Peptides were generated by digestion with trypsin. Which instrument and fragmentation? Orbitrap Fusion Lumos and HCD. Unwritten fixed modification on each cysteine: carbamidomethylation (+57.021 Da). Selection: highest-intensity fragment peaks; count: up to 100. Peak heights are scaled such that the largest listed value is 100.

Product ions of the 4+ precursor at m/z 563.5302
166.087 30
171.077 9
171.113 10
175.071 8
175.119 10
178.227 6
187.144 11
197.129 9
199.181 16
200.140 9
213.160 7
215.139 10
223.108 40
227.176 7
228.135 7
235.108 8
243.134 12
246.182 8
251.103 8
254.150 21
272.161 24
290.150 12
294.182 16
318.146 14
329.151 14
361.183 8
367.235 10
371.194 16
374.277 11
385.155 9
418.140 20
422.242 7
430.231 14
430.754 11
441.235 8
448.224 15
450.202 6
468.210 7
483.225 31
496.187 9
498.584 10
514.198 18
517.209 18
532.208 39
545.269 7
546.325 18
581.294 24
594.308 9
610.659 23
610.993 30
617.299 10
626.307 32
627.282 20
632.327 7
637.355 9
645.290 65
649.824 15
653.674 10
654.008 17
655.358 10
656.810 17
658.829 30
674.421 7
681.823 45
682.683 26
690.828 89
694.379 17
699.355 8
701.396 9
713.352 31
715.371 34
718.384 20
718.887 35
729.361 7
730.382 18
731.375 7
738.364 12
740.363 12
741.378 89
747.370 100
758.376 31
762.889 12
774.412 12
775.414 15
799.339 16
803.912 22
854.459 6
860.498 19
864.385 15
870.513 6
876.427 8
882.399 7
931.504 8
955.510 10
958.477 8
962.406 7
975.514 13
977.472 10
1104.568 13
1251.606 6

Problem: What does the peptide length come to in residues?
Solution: A total of 19 residues.

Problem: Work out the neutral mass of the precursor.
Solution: By the relation M = (m/z − 1.00728) × 4, M is 2250.092 Da.

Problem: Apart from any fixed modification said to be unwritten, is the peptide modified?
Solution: Yes; oxidation on M1 and oxidation on M10.

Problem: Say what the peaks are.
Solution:
- 747.370: y12^2
- 690.828: y11^2
- 645.290: b6
- 681.823: y11-H2O^2
- 532.208: b5
- 715.371: y12-CH4SO^2
- 626.307: y10^2
- 758.376: b7
- 658.829: y11-CH4SO^2
- 581.294: b6-CH4SO
- 803.912: y13^2
- 627.282: b6-H2O
- 860.498: y7
- 514.198: b5-H2O
- 730.382: a7
- 546.325: y5
- 694.379: b7-CH4SO
- 1104.568: y9
- 740.363: b7-H2O
- 738.364: y12-H2O^2
- 430.754: y7^2
- 374.277: y3
- 617.299: y10-H2O^2
- 498.584: y12^3
- 594.308: y10-CH4SO^2
- 385.155: b4-H2O
- 441.235: int(PTEL)
- 246.182: y2
- 674.421: y6
- 468.210: b5-CH4SO
- 422.242: y7-NH3^2
- 1251.606: y10

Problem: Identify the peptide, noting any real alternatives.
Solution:
1) M[+15.9949]GPTELLIEM[+15.9949]EDWKGDKVK - 99%

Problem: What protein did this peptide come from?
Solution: Fibrinogen beta chain (FGB, P02675), residues 335 to 353.